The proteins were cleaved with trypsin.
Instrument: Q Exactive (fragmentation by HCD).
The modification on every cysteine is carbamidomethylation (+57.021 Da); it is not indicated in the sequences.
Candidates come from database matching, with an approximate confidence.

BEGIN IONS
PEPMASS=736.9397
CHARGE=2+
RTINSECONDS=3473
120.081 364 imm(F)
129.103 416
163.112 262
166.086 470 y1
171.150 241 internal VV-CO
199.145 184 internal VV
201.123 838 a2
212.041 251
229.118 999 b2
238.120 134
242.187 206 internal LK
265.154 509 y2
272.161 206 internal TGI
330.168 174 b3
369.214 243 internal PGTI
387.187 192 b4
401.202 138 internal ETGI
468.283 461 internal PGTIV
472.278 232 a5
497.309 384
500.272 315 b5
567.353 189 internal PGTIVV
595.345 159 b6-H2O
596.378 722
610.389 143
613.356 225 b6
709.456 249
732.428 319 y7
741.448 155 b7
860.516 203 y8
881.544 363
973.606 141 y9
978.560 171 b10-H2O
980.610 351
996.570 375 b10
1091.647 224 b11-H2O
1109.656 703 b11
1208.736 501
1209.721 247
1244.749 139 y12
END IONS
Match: VETGILKPGTIVVF
ID confidence: 0.99
Modified residues: none | Molecular formula: C70H117N15O19 | Error: -0.1 ppm | Matched intensity: 69% | Bonds covered: 10 of 13 | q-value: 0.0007 | Cleavage: one end was not made by the enzyme | Residues the ladder does not order: V1-E2, P8-T10